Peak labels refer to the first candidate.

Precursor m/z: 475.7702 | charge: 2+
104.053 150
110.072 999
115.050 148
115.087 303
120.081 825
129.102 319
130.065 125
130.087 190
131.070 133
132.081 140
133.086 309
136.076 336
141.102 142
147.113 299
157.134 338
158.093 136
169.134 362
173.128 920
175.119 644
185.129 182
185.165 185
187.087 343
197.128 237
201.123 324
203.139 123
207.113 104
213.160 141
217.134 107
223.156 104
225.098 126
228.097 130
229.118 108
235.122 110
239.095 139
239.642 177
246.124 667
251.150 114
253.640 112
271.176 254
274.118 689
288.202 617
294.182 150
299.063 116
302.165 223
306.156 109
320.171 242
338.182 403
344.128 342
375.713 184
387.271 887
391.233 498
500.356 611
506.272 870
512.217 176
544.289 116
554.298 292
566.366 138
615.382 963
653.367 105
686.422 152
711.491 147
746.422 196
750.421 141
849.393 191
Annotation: [(147.113, "y1 +K"), (294.182, "y2 +F"), (391.233, "y3 +P"), (554.298, "y4 +Y"), (653.367, "y5 +V"), (750.421, "y6 +P"), (375.713, "y6 2+"), (201.123, "b2 +SL"), (129.102, "y1-H2O"), (130.087, "y1-NH3"), (173.128, "a2"), (120.081, "imm. F"), (136.076, "imm. Y")]
Call: SLPVYPFK, near certain, 99%
Precursor error: -1.5 ppm; Explained intensity: 24%; Backbone bonds with an ion: 6 of 7; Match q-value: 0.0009; Residues the ladder does not order: S1-L2

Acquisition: Sample origin: Drosophila melanogaster. Protein cleavage by trypsin. MS instrument: Q Exactive | fragmentation: HCD.